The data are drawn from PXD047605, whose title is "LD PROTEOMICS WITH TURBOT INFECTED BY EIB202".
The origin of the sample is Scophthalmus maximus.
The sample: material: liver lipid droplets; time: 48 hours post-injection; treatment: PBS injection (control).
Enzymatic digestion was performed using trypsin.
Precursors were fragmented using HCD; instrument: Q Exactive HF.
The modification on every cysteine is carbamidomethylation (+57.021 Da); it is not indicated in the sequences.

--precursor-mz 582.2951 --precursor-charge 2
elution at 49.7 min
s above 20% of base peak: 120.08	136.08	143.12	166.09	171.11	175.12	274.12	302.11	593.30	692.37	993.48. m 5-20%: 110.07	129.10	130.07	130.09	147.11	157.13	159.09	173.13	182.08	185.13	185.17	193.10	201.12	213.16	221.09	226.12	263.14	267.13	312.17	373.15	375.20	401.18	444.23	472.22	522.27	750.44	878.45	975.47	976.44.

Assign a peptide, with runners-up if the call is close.
1) AVDWVAFAER	99%

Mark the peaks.
m/z 120.08: immonium F
m/z 143.12: a2
m/z 159.09: immonium W
m/z 171.11: b2
m/z 175.12: y1
m/z 274.12: int DW-CO
m/z 302.11: int DW
m/z 375.20: y3
m/z 401.18: int VDW
m/z 444.23: a4
m/z 472.22: b4
m/z 522.27: y4
m/z 593.30: y5
m/z 692.37: y6
m/z 878.45: y7
m/z 975.47: y8-H2O
m/z 993.48: y8

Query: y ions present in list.
y1, y3, y4, y5, y6, y7 and y8.

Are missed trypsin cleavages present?
No missed cleavages.